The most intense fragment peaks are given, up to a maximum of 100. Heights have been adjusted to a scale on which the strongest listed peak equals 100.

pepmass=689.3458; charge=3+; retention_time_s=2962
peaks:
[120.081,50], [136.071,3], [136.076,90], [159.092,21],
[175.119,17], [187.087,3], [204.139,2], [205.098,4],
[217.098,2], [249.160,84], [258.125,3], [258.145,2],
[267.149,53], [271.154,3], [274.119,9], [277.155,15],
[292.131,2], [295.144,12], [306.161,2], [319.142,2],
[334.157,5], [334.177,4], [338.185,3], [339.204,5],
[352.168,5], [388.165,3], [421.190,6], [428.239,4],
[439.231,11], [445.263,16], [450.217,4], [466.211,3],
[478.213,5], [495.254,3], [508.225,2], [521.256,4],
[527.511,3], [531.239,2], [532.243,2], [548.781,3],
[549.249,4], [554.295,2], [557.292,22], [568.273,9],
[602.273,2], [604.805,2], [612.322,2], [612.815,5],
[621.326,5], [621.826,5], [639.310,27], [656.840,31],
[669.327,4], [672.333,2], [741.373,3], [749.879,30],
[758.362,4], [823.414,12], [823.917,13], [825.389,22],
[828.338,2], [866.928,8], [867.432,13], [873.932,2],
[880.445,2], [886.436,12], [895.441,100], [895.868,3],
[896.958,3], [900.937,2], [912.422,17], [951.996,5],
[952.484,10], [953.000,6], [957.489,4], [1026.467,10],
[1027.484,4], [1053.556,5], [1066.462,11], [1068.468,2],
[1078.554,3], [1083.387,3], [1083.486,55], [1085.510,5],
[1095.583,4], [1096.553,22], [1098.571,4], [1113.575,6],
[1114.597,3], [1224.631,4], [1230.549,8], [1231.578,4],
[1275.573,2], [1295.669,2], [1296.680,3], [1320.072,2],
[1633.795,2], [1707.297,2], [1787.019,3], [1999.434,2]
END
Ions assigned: 175.119 y1, 445.263 y3, 1113.575 y9, 557.292 y9(2+), 621.326 y10(2+), 656.840 y11(2+), 749.879 y12(2+), 823.414 y13(2+), 866.928 y14(2+), 895.441 y15(2+), 277.155 b2, 334.177 b3, 568.273 b5, 825.389 b7, 428.239 y3-17, 1096.553 y9-17, 548.781 y9-17(2+), 612.322 y10-18(2+), 741.373 y12-17(2+), 886.436 y15-18(2+), 249.160 a2, 258.125 int(WA), 258.145 int(IGS), 271.154 int(NR), 274.119 int(GSF-18), 292.131 int(GSF), 306.161 int(FW-28), 334.157 int(FW), 339.204 int(QPL), 421.190 int(SFW), 554.295 int(PLQNT), 120.081 Imm-F, 136.076 Imm-Y, 159.092 Imm-W, 621.826 y10(2+)+i, 823.917 y13(2+)+i, 867.432 y14(2+)+i
Plausible peptides:
#1 YIGSFWAQPLQNTDNRR (prob. 99%)
Molecular formula: C92H136N28O27 | Calculated mass: 2065.0130 Da | Mass error: +1.3 ppm | Bonds covered: 9 of 16 | Organism: Homo sapiens | Order not fixed by the main ion series: Y1-I2, P9-D14, N15-R16

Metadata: Sample from Homo sapiens. Sample conditions: clinical group: histologically normal; time: adult; material: monocytes; extract: basic reversed-phase peptide fractionation; method: basic reversed-phase fractionation, LTQ Orbitrap Elite; fraction: 05. How were the ions fragmented? By HCD.